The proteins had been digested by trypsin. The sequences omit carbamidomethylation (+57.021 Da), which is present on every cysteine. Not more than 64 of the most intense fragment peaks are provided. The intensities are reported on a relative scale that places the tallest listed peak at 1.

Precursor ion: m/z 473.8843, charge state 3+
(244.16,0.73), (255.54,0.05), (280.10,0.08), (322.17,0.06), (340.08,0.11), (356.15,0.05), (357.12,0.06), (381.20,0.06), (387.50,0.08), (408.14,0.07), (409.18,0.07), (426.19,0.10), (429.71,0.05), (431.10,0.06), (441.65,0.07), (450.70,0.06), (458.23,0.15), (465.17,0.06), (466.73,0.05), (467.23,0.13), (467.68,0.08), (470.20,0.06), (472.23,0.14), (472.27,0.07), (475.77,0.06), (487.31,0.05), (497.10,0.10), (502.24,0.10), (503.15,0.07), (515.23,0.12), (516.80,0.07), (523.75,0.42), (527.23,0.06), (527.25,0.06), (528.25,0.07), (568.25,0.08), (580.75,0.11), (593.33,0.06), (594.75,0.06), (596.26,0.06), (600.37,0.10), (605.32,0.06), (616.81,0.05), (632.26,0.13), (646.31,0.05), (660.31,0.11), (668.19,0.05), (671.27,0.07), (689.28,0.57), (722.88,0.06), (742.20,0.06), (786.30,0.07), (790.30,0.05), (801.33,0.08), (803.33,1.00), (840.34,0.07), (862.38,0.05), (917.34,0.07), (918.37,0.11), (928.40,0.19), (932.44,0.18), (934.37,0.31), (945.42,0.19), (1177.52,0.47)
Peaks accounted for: 244.16 y2, 429.71 y7-NH3^2, 466.73 y8^2, 470.20 b4-H2O, 472.23 internal DKLD, 472.27 y4, 515.23 y9-NH3^2, 523.75 y9^2, 527.23 b5-H2O, 580.75 y10-NH3^2, 600.37 y5, 932.44 y8, 1177.52 y10
Proposed peptide: ELMNGCDKLDPK
Posterior probability: 0.95
Other contenders: -
Elemental formula: C58H98N16O21S2
Precursor error: -15.7 ppm
Intensity explained: 31%
Measured neutral mass: 1418.631 Da